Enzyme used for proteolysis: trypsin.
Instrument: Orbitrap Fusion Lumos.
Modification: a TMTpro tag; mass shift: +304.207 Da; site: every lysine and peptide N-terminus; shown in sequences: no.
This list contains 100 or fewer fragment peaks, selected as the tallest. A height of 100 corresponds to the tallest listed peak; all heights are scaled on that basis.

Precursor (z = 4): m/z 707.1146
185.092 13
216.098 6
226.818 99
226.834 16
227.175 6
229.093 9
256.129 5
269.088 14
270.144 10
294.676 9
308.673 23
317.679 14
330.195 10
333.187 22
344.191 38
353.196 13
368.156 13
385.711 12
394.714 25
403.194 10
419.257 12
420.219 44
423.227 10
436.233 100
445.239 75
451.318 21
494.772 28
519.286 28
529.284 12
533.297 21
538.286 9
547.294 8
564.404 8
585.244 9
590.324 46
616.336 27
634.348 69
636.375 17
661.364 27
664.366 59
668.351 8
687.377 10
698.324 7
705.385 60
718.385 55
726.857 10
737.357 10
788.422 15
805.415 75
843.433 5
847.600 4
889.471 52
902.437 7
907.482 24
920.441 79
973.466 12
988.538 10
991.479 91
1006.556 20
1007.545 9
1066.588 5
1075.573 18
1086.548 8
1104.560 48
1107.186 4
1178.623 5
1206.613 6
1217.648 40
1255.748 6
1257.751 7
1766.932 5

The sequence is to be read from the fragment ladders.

The uncharged mass of the precursor at m/z 707.1146 (4+) is 2824.429 Da.

The y ladder begins at 19.018 (water plus a proton) and is read from the C-terminus:
y? 333.187: +314.169 = a gap (residues unknown)
y? 420.219: +87.032 = S
y? 519.286: +99.067 = V
y? 590.324: +71.038 = A
y? 661.364: +71.040 = A
y? 718.385: +57.021 = G
y? 805.415: +87.030 = S
y? 920.441: +115.026 = D
y? 991.479: +71.038 = A
y? 1104.560: +113.081 = L/I
y? 1217.648: +113.088 = L/I
Remainder from the last y ion to MH+: 1607.79 = a gap (residues unknown)

b ions, from the N-terminus, starting at a proton (1.007):
b1 419.257: +418.250 = N with the terminal +304.21
b? 533.297: +114.040 = possibly N, or G + G
b? 634.348: +101.051 = T
b? 705.385: +71.037 = A
b? 907.482: +202.097 = perhaps A + M, or C + V, or T + T (order unknown)
b? 1006.556: +99.074 = V

Across the two ladders, b 1006.556 to the complement of y 1217.648: 602.24 = a gap (residues unknown)

Combined: N[114.040 Da]TA[202.097 Da]V[602.24 Da]LLADSGAAVS[314.169 Da]. These steps give only the mass of each gap. L is written for L/I.

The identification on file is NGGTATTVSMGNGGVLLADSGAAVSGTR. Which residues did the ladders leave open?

- GG: calculated 114.043, observed 114.040
- TT: calculated 202.095, observed 202.097
- SMGNGGV: calculated 602.248, observed 602.24
- GTR: calculated 314.170, observed 314.169
The peptide's calculated mass is 2824.431 Da.

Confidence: secure, 99%
Ions assigned:
- 333.187: y3+
- 420.219: y4+
- 519.286: y5+
- 590.324: y6+
- 661.364: y7+
- 718.385: y8+
- 805.415: y9+
- 920.441: y10+
- 991.479: y11+
- 1104.560: y12+
- 1217.648: y13+
- 687.377: y15++
- 419.257: b1+
- 533.297: b3+
- 634.348: b4+
- 705.385: b5+
- 907.482: b7+
- 1006.556: b8+
- 403.194: y4-NH3+
- 902.437: y10-H2O+
- 973.466: y11-H2O+
- 1086.548: y12-H2O+
- 616.336: b4-H2O+
- 788.422: b6-H2O+
- 889.471: b7-H2O+
- 988.538: b8-H2O+
- 1075.573: b9-H2O+
- 1206.613: b10-H2O+
- 216.098: int. GGT
- 227.175: int. LL
- 229.093: int. GNG